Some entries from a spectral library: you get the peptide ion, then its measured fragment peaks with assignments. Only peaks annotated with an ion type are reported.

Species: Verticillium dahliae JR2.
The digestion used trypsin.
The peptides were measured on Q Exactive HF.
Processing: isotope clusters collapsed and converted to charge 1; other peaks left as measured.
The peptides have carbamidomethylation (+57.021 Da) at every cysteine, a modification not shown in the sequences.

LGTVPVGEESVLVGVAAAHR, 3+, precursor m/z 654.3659
159.0764	0.03 "internal GT"
169.1336	0.16 "internal VP-28"
171.1131	0.08 "b2"
173.1289	0.07 "internal TV-28"
175.1194	0.13 "y1"
185.1647	0.03 "internal VL-28"
197.1288	0.08 "internal VP"
201.1237	0.02 "internal TV"
213.1603	0.02 "internal VL"
228.1345	0.05 "internal GVA"
244.1656	0.02 "a3"
254.1501	0.51 "b3-18"
272.1606	0.29 "b3"
312.1771	0.05 "y2"
353.2176	0.11 "b4-18"
355.1977	0.02 "internal GTVP"
383.1896	0.13 "internal PVGE"
390.7327	0.03 "y8^2+"
454.2513	0.14 "y4"
512.2363	0.13 "internal PVGEE"
525.2881	0.39 "y5"
599.2696	0.09 "internal PVGEES"
624.3578	0.12 "y6"
664.3503	0.02 "y7-17"
681.3804	1.00 "y7"
697.8702	0.02 "y14^2+"
780.4492	0.53 "y8"
876.4977	0.02 "y9-17"
893.5331	0.59 "y9"
951.4763	0.02 "b10-18"
992.5947	0.15 "y10"
1050.5498	0.03 "b11-18"
1079.6259	0.20 "y11"
1208.6790	0.09 "y12"
1394.7400	0.31 "y14"
1590.8636	0.53 "y16"
Probability correct: 0.99

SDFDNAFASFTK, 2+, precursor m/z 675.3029
120.0812	1.00 "imm. F"
129.1027	0.11 "y1-18"
130.0863	0.05 "y1-17"
147.1130	0.10 "y1"
175.0716	0.14 "a2"
191.1178	0.04 "internal AF-28"
203.0665	0.23 "b2"
207.1121	0.04 "internal SF-28"
217.0978	0.04 "internal SF-18"
219.1120	0.05 "internal AF"
230.0768	0.04 "internal DN"
230.1502	0.05 "y2-18"
235.1075	0.19 "internal SF"
248.1612	0.20 "y2"
263.1024	0.13 "internal DF"
288.1330	0.06 "internal FAS-18"
301.1153	0.06 "internal DNA"
306.1435	0.04 "internal FAS"
332.1234	0.05 "b3-18"
333.1546	0.02 "internal NAF"
350.1349	0.04 "b3"
377.1433	0.05 "internal FDN"
395.2296	0.16 "y3"
447.1482	0.04 "b4-18"
448.1802	0.04 "internal FDNA"
464.2479	0.02 "y4-18"
465.1610	0.06 "b4"
482.2612	0.33 "y4"
535.2827	0.03 "y5-18"
553.2982	0.34 "y5"
562.1765	0.07 "b5-17"
633.2177	0.03 "b6-17"
700.3676	0.41 "y6"
771.4039	0.25 "y7"
868.4210	0.04 "y8-17"
885.4456	0.28 "y8"
983.4438	0.06 "y9-17"
1000.4734	0.32 "y9"
1147.5441	0.10 "y10"
Probability correct: 0.99

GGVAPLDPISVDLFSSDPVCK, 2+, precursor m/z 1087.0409
183.1493	0.16 "internal PL-28"
211.1455	0.04 "internal PL"
214.1190	0.20 "b3"
257.1603	0.10 "a4"
285.1546	0.05 "b4"
307.1425	0.12 "y2"
326.1711	0.61 "internal PLD"
397.2068	0.13 "internal APLD"
503.2654	0.48 "y4"
610.3099	0.03 "b7"
705.3193	0.04 "y6"
792.3538	0.19 "y7"
939.4274	0.05 "y8"
1052.5005	0.11 "y9"
1167.5277	0.17 "y10"
1266.6039	0.11 "y11"
1353.6302	0.38 "y12"
1563.7715	1.00 "y14"
1678.7844	0.11 "y15"
1791.8593	0.04 "y16"
1888.9341	0.11 "y17"
Probability correct: 0.99

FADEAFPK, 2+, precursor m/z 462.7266
70.0660	0.06 "imm. P"
84.0815	0.05 "imm. K-17"
101.1080	0.01 "imm. K"
120.0812	1.00 "imm. F"
129.1026	0.10 "y1-18"
130.0868	0.01 "y1-17"
147.1129	0.05 "y1"
191.1183	0.29 "a2"
219.1133	0.09 "b2"
226.1553	0.06 "y2-18"
244.1660	0.46 "y2"
245.0776	0.06 "internal DE"
316.1141	0.14 "internal ADE"
334.1393	0.01 "b3"
387.1533	0.05 "internal ADEA"
391.2342	0.05 "y3"
591.3193	0.04 "y5"
706.3402	0.12 "y6"
777.3795	0.08 "y7"
Probability correct: 0.99

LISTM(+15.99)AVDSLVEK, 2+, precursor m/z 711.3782
129.1027	0.38 "y1-18"
130.0866	0.09 "y1-17"
147.1129	0.21 "y1"
199.1807	1.00 "a2"
227.1753	0.30 "b2"
314.2098	0.05 "b3"
375.2234	0.10 "y3"
407.1612	0.06 "internal STM(+15.99)A"
575.3388	0.11 "y5"
690.3666	0.25 "y6"
789.4312	0.24 "y7"
860.4783	0.32 "y8"
1007.5087	0.22 "y9"
1108.5477	0.07 "y10"
1131.5851	0.34 "y11-64"
1146.6256	0.33 "b11"
1195.5948	0.48 "y11"
Probability correct: 0.99